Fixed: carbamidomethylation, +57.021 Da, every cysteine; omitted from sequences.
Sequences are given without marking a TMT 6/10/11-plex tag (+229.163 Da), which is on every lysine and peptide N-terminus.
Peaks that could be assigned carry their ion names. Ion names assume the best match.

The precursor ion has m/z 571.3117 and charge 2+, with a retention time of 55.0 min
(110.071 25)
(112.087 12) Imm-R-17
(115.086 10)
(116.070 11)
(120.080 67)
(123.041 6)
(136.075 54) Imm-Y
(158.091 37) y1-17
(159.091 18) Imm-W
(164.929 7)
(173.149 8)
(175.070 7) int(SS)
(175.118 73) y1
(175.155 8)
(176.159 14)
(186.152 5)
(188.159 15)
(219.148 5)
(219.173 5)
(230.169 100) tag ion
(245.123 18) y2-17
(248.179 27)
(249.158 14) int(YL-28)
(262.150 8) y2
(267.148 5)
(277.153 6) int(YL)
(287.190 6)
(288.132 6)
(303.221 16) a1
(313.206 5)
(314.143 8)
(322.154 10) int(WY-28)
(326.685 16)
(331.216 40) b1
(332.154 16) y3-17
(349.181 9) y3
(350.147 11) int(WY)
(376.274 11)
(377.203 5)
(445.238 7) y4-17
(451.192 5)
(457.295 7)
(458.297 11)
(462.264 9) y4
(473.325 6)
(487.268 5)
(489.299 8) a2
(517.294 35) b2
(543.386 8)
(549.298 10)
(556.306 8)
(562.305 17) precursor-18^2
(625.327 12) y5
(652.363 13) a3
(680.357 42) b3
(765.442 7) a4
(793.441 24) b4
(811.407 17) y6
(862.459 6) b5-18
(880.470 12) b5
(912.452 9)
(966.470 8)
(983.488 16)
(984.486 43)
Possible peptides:
  TWYLSSR - 99%
Modified residues: only the fixed ones | Chemical formula: C50[13C]4H81N12[15N]O14 | Calculated monoisotopic mass: 1140.6130 Da | Cleavages seen: 6 of 6 | Neutral mass: 1140.609 Da

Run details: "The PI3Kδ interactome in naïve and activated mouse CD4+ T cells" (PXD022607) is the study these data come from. The sample originates from Mus musculus. The sample: material: CD4+ T cell blasts; extract: streptavidin affinity purification; mixed: p110δ-AviTag vs control pull-down, unstimulated vs TCR-stimulated. Digestion was done with trypsin. Which instrument and fragmentation? Q Exactive Plus and HCD.